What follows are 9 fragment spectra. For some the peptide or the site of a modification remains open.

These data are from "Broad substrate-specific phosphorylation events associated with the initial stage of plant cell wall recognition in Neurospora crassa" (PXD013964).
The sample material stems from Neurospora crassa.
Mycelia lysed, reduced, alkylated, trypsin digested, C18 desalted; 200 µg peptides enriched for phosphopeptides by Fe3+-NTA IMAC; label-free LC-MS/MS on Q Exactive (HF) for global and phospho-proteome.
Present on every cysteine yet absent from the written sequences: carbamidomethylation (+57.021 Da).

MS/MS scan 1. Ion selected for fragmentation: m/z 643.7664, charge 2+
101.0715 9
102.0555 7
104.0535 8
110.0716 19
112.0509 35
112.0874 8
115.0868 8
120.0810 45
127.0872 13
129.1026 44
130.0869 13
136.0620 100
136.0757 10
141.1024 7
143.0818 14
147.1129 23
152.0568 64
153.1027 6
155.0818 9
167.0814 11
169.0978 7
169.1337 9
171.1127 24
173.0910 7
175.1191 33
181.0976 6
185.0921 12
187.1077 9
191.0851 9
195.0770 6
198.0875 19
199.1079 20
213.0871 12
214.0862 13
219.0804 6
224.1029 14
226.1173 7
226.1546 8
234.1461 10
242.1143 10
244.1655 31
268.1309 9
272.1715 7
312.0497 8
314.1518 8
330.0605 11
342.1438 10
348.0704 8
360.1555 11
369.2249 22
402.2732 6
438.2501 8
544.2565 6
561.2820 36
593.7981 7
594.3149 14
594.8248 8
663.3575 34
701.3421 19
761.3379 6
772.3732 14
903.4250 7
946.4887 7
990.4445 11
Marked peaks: 104.0535: imm. M, 112.0874: imm. R-NH3, 171.1127: a2, 175.1191: y1, 181.0976: b2-H2O, 199.1079: b2, 268.1309: b3-H2O, 544.2565: y5-NH3, 561.2820: y5, 701.3421: y7-H3PO4, 772.3732: y8-H3PO4, 903.4250: y9-H3PO4, 990.4445: y10-H3PO4
Putative peptide: TPSMAGT[Phospho]PASMR
How sure: confident, 98%
Monoisotopic mass: 1285.5196 Da
Error: -1.1 ppm
Bond coverage: 3 of 11

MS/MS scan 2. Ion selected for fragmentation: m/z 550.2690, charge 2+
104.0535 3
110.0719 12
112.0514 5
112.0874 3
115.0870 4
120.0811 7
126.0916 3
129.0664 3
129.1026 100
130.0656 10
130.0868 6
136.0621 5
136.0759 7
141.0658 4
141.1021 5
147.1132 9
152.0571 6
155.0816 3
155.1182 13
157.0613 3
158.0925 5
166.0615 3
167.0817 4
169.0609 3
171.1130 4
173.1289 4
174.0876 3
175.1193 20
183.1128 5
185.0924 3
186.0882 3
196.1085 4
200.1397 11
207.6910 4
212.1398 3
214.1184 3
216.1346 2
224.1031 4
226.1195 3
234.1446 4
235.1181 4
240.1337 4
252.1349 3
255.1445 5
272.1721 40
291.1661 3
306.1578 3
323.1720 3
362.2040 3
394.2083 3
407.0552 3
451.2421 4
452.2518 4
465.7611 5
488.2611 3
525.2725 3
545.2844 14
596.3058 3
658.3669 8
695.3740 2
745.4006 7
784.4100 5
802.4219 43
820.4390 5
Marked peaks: 112.0874: imm. R-NH3, 120.0811: imm. F, 158.0925: y1-NH3, 175.1193: y1, 183.1128: b2-NH3, 200.1397: b2, 240.1337: b3-NH3, 255.1445: y2-NH3, 272.1721: y2, 465.7611: y9-H3PO4^2, 488.2611: y4-H3PO4, 545.2844: y5-H3PO4, 658.3669: y6-H3PO4, 745.4006: y7-H3PO4, 802.4219: y8-H3PO4
Putative peptide: AKGSLGFS[Phospho]PR
How sure: confident, 99%
Monoisotopic mass: 1098.5223 Da
Error: +1.0 ppm
Bond coverage: 3 of 9

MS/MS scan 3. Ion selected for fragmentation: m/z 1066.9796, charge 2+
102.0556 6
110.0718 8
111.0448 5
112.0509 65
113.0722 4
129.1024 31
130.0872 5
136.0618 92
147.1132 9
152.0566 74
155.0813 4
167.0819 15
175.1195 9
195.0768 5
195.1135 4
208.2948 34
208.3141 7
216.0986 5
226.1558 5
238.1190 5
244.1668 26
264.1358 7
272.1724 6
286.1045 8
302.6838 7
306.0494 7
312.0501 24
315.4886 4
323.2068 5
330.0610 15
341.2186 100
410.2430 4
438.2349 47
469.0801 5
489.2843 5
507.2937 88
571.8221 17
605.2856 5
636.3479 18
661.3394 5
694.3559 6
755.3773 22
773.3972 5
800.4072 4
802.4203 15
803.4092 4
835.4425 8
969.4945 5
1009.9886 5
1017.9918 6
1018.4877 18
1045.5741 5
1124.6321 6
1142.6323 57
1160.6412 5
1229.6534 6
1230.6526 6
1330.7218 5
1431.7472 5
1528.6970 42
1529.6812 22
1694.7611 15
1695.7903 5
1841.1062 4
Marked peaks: 102.0556: imm. E, 129.1024: y1-H2O, 130.0872: y1-NH3, 147.1132: y1, 195.1135: PP internal, 216.0986: NT internal, 226.1558: y2-H2O, 244.1668: y2, 286.1045: b3-H2O, 323.2068: y3-H2O, 341.2186: y3, 410.2430: y4-H3PO4, 507.2937: y5-H3PO4, 571.8221: y11-H3PO4^2, 636.3479: PPIGRD internal, 773.3972: y15-H3PO4^2, 835.4425: y8-H3PO4, 1017.9918: p-H3PO4^2, 1045.5741: y10-H3PO4, 1142.6323: y11-H3PO4, 1229.6534: y12-H3PO4, 1230.6526: y12-H3PO4 M+1, 1330.7218: y13-H3PO4, 1431.7472: y14-H3PO4, 1528.6970: b15, 1529.6812: b15 M+1, 1694.7611: b17-H3PO4, 1695.7903: b17-H3PO4 M+1
Putative peptide: SSEADNTTSPPIGRDPS[Phospho]PPK
How sure: confident, 99%
Monoisotopic mass: 2131.9423 Da
Error: +1.1 ppm
Bond coverage: 4 of 19

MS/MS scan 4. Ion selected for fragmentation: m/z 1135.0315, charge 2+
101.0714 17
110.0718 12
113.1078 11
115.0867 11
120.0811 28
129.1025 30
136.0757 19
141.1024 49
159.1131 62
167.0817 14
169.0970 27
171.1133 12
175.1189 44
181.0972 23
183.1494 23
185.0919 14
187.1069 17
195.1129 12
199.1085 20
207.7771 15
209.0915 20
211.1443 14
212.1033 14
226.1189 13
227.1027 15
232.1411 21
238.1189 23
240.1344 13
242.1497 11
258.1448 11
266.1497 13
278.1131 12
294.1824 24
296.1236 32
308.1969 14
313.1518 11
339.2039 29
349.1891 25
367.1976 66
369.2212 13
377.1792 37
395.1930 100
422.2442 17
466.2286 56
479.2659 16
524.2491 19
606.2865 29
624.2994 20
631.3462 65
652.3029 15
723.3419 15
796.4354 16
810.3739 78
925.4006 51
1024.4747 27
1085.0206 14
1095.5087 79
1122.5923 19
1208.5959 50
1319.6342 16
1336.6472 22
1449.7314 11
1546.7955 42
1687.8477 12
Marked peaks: -
Putative peptide: not identified

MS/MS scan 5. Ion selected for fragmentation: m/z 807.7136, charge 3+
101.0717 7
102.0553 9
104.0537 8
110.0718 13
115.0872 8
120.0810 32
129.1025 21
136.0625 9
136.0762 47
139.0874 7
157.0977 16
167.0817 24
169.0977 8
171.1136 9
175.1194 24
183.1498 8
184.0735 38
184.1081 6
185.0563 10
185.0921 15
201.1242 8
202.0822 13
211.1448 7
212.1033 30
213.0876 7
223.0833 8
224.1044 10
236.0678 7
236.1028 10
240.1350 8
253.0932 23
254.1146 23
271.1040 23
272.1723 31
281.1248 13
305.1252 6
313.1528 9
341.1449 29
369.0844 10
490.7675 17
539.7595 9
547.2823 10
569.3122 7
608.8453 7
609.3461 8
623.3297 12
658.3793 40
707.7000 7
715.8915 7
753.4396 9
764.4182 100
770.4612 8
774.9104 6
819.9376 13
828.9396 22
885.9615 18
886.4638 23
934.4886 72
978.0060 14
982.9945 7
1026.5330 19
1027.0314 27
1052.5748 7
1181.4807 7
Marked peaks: -
Putative peptide: unidentified

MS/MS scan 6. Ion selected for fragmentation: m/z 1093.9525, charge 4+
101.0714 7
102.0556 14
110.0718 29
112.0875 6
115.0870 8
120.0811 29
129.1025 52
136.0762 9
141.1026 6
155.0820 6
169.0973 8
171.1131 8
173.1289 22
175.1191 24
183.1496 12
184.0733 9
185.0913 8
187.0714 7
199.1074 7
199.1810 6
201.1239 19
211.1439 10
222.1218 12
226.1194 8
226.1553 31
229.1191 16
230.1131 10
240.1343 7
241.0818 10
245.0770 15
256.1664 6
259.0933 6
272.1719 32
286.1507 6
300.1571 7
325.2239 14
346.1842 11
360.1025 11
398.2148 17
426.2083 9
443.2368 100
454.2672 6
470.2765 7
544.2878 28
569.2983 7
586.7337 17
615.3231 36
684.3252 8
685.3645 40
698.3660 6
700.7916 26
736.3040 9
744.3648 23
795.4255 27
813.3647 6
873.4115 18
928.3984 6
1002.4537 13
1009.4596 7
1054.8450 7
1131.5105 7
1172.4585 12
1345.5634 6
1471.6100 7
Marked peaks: 102.0556: imm. E, 110.0718: imm. H, 112.0875: imm. R-NH3, 155.0820: PG internal, 171.1131: TP-CO internal, 175.1191: y1, 187.0714: DA internal, 199.1074: TP internal, 201.1239: VE-CO internal, 222.1218: y5^2, 226.1553: b2, 229.1191: VE internal, 241.0818: EE-H2O internal, 245.0770: ED internal, 259.0933: EE internal, 300.1571: IDA internal, 325.2239: b3, 346.1842: y4, 360.1025: EDD internal, 426.2083: y5-NH3, 443.2368: y5, 454.2672: b4, 544.2878: y6, 569.2983: b5, 586.7337: b10^2, 615.3231: y7, 684.3252: b6, 700.7916: b12^2, 736.3040: b13^2, 744.3648: y8, 813.3647: b7, 873.4115: y9, 928.3984: b8, 1002.4537: y10, 1172.4585: b10, 1345.5634: y25-H3PO4^2, 1471.6100: b13
Putative peptide: PKVEDDEDEDIDALIEDLES[Phospho]HDGHDAEEEEEEATPGGGR with an M+1 precursor
How sure: confident, 99%
Monoisotopic mass: 4370.7620 Da
Bond coverage: 18 of 38

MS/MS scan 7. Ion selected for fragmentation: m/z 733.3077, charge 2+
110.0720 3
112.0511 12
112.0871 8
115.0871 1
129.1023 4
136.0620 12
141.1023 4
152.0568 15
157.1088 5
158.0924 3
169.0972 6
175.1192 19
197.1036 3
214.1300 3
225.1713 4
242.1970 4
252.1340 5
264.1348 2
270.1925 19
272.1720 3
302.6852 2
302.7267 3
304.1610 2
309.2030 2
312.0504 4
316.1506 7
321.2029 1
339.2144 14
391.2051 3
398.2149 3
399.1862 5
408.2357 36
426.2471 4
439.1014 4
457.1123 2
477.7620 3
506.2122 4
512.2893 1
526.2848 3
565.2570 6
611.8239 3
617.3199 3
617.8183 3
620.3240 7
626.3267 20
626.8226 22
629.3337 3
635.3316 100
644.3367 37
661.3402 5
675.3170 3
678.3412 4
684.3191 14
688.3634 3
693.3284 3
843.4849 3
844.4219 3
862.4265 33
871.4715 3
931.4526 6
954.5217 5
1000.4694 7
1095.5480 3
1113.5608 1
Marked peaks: 112.0871: imm. R-NH3, 157.1088: y1-H2O, 158.0924: y1-NH3, 175.1192: y1, 242.1970: a2, 270.1925: b2, 304.1610: y2, 339.2144: b3-H3PO4, 506.2122: b4-H3PO4, 565.2570: y5, 678.3412: y6, 684.3191: p-H3PO4^2, 844.4219: y8-H2O, 862.4265: y8, 931.4526: y9-H3PO4
Putative peptide: RLS[Phospho]S[Phospho]PSLSSSER
How sure: fairly confident, 95%
Monoisotopic mass: 1464.6011 Da
Error: -0.2 ppm
Bond coverage: 6 of 11

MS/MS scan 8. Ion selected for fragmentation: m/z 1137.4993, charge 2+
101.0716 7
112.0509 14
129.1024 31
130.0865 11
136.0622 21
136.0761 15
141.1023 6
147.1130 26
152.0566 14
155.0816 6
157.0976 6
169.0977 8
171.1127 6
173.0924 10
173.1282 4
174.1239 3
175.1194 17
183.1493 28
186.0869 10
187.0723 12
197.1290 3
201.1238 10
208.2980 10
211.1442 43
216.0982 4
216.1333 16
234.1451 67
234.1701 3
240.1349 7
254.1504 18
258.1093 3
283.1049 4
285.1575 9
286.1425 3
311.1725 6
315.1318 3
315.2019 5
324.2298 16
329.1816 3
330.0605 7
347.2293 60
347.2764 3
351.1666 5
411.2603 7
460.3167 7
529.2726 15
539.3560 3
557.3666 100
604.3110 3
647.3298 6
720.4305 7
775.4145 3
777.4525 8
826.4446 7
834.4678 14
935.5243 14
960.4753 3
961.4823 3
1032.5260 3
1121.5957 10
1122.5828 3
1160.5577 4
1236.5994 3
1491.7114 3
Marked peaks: 101.0716: imm. Q, 129.1024: y1-H2O, 130.0865: y1-NH3, 136.0761: imm. Y, 147.1130: y1, 155.0816: b2-H2O, 157.0976: VG internal, 173.0924: b2, 173.1282: TV-CO internal, 183.1493: PI-CO internal, 186.0869: GQ internal, 187.0723: GE internal, 201.1238: TV internal, 211.1442: PI internal, 216.0982: TGG internal, 216.1333: y2-H2O, 234.1451: y2, 254.1504: b3-H2O, 285.1575: VGQ internal, 311.1725: b4-H2O, 324.2298: PII internal, 329.1816: b4, 347.2293: y3, 411.2603: PIIS internal, 460.3167: y4, 539.3560: y5-H2O, 557.3666: y5, 720.4305: y6, 777.4525: y7, 834.4678: y8, 935.5243: y9, 1121.5957: y11, 1122.5828: y11 M+1, 1491.7114: y15-H3PO4
Putative peptide: ATVGQNNGS[Phospho]EDGETGGYPIISK
How sure: confident, 99%
Monoisotopic mass: 2272.9849 Da
Error: -0.4 ppm
Bond coverage: 12 of 21

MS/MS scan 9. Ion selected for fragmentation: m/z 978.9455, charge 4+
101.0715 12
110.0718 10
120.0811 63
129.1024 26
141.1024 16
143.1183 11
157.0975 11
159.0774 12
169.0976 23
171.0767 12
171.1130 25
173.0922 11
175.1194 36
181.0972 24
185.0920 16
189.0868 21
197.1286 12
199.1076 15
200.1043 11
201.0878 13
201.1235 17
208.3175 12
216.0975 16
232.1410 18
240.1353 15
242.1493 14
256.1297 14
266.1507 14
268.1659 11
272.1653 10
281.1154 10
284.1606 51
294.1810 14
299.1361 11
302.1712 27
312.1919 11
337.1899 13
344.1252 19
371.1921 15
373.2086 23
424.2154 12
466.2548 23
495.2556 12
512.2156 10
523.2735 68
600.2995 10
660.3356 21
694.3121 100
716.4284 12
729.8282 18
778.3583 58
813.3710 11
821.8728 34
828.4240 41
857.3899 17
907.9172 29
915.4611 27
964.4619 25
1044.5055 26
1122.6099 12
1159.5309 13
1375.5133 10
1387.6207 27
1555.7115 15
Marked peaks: -
Putative peptide: none found